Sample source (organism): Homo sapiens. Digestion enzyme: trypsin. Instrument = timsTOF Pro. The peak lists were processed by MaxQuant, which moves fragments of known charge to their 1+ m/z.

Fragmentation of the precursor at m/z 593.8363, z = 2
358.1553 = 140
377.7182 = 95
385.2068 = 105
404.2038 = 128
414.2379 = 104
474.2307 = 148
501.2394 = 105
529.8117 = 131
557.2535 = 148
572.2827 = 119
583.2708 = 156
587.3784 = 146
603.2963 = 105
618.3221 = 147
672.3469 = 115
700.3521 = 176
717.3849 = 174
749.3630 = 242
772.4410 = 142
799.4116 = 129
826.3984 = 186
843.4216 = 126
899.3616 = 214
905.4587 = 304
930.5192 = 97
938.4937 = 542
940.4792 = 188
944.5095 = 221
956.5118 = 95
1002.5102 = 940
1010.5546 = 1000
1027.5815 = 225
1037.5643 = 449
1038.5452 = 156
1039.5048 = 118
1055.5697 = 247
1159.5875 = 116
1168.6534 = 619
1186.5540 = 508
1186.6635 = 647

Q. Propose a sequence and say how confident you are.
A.
1. QKDIDKDLVI: confident

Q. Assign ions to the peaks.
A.
ion	m/z
y5	587.3784
y8	930.5192
y9++	529.8117
b7	843.4216
b8	956.5118
b9	1055.5697
b5-NH3	583.2708
b7-NH3	826.3984
b8-H2O	938.4937
b9-H2O	1037.5643
b9-NH3	1038.5452
a9	1027.5815